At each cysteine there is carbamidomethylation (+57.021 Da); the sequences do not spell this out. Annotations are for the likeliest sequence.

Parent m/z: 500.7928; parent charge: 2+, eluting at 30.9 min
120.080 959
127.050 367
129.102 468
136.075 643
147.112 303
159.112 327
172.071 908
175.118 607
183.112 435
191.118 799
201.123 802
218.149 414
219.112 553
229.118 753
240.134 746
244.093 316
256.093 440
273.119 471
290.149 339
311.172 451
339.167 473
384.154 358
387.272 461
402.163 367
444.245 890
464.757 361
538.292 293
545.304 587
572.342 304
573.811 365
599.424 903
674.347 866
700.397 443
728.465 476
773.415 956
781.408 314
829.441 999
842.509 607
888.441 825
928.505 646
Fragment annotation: 175.118 [y1 +R], 387.272 [y3 +VL], 599.424 [y5 +VL], 728.465 [y6 +E], 842.509 [y7 +N], 273.119 [b3 +ASN], 402.163 [b4 +E], 256.093 [b3-NH3], 384.154 [b4-H2O]
Best candidate: ASNEVLVLR
Probability: 0.99
Alternative assignments: nothing close
Modifications: none; Molecular formula: C43H77N13O14; Bonds covered: 5 of 8; Protein match: Small ribosomal subunit protein RACK1 (ASC1, P38011); Location: 2-10; Organism: Saccharomyces cerevisiae; Measured neutral mass: 999.571 Da

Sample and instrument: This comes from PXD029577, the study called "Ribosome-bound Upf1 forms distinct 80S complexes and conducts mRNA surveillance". The sample originates from Saccharomyces cerevisiae. Digestion enzyme: trypsin.